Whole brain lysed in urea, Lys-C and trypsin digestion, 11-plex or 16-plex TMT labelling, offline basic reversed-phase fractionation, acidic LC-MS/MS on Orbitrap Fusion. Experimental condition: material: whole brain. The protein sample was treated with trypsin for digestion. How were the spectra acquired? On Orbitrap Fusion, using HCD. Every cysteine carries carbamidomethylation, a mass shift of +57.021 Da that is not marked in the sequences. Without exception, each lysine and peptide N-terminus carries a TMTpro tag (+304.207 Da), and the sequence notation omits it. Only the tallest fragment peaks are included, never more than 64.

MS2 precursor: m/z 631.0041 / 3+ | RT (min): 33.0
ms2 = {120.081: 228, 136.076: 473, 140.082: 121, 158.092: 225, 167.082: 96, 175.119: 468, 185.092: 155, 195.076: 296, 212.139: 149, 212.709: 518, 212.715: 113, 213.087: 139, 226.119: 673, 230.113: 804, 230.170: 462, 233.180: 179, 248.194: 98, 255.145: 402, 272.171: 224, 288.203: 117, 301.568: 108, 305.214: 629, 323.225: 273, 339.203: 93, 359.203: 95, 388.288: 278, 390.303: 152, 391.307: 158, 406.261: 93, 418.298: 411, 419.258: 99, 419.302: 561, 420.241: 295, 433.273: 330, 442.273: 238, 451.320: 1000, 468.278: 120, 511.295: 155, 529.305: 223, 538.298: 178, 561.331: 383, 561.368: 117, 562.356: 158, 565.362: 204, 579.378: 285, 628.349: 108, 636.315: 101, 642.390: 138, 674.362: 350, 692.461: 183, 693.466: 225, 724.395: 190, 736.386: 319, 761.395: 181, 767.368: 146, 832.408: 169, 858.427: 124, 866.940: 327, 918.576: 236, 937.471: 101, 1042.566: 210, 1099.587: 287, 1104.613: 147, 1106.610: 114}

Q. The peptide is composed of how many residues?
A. The peptide has 15 residues.

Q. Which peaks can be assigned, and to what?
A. 175.119 = y1, 272.171 = y2, 359.203 = y3, 674.362 = y6, 761.395 = y7, 1042.566 = y10, 1099.587 = y11, 628.349 = y12(2+), 736.386 = y14(2+), 420.241 = b1, 636.315 = b3, 158.092 = y1-17, 255.145 = y2-17, 832.408 = b5-17, 339.203 = int GPLA, 120.081 = F immonium, 305.214 = cleaved tag

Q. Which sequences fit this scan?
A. {"DSERGPLASPAFSPR": "99%"}

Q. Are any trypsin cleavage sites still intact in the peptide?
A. The enzyme failed to cut after R4, giving a count of 1.